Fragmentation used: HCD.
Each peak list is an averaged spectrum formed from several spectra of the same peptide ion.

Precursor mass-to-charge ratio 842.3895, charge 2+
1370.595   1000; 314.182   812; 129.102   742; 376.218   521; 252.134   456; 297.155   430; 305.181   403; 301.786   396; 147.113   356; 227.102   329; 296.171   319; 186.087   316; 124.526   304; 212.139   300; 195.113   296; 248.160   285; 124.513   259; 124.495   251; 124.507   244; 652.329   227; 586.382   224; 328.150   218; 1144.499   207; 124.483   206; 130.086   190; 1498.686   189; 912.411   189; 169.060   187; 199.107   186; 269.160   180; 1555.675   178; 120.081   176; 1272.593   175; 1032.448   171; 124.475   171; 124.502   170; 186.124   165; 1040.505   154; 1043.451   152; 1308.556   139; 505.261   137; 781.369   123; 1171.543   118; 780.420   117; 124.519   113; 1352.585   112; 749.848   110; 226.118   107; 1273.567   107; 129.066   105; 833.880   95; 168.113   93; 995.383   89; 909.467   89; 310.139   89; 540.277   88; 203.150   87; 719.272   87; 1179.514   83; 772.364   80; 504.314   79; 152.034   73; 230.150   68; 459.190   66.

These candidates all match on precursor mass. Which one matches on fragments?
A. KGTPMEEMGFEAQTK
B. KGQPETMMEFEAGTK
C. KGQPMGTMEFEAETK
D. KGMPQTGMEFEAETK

Which one? B, KGQPETMMEFEAGTK. Matching the b and y ions to the spectrum gives 9 for A, 19 for B, 9 for C and 6 for D.

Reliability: confident
Peak assignments:
* 147.113 = y1+
* 248.160 = y2+
* 305.181 = y3+
* 376.218 = y4+
* 505.261 = y5+
* 652.329 = y6+
* 781.369 = y7+
* 912.411 = y8+
* 1043.451 = y9+
* 1144.499 = y10+
* 1370.595 = y12+
* 1555.675 = y14+
* 186.124 = b2+
* 314.182 = b3+
* 540.277 = b5+
* 772.364 = b7+
* 1032.448 = b9+
* 1179.514 = b10+
* 1308.556 = b11+
* 129.102 = y1-H2O+
* 130.086 = y1-NH3+
* 230.150 = y2-H2O+
* 1352.585 = y12-H2O+
* 168.113 = b2-H2O+
* 296.171 = b3-H2O+
* 297.155 = b3-NH3+
* 833.880 = prec-NH3++
* 129.066 = internal-AG
* 186.087 = internal-GQ
* 199.107 = internal-PE-CO
* 226.118 = internal-QP
* 227.102 = internal-PE
* 310.139 = internal-PET-H2O
* 328.150 = internal-PET
* 459.190 = internal-PETM
* 719.272 = internal-PETMME
* 120.081 = imm. F